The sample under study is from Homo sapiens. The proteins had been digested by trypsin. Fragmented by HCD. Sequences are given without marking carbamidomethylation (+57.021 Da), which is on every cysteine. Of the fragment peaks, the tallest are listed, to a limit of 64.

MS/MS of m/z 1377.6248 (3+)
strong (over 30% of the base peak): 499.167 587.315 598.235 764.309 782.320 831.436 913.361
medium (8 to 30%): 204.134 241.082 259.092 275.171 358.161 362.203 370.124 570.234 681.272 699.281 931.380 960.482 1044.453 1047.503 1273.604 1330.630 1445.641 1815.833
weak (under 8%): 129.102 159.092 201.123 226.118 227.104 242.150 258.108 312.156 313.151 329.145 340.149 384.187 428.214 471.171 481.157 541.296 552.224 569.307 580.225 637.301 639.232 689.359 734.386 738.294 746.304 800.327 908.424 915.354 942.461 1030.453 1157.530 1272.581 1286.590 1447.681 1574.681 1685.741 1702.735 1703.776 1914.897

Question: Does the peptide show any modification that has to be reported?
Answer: Reportable modification: yes; cyclisation to pyroglutamate on the N-terminus.

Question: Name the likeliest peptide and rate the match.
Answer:
#1 (pyro)-QEEEVTTMILEDDSWVQEAVLQEDGPESEPFPQSAGK: 0.99

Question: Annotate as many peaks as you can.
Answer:
y6+: 587.315
y8+: 831.436
b4+: 499.167
b5+: 598.235
b8-H2O+: 913.361
b7-H2O+: 782.320
b6+: 699.281
int(EE): 259.092
y4+: 362.203
b2+: 241.082
b9+: 1044.453
b6-H2O+: 681.272
b3+: 370.124
y13+: 1330.630
y2+: 204.134
y10+: 1047.503
y12+: 1273.604
y9+: 960.482
y14+: 1445.641
b8+: 931.380
y3+: 275.171
y17+: 1815.833
int(EEV): 358.161
y15+: 1574.681
b4-H2O+: 481.157
b7+: 800.327
y16+: 1702.735
int(PQ): 226.118
b5-H2O+: 580.225
a4+: 471.171
y6-H2O+: 569.307
int(QEA): 329.145
y9-H2O+: 942.461
y12++: 637.301
int(PQS): 313.151
int(PQSA): 384.187
int(QE): 258.108
b10+: 1157.530
y7+: 734.386
y16-NH3+: 1685.741
int(VT): 201.123
immonium W: 159.092
b11+: 1286.590
y1-H2O+: 129.102
y17++: 908.424
int(VQEA): 428.214
int(LQ): 242.150
int(PE): 227.104
int(EEV-H2O): 340.149
y18+: 1914.897

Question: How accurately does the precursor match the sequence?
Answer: With a calculated m/z of 1377.6231, the error comes to +1.3 ppm.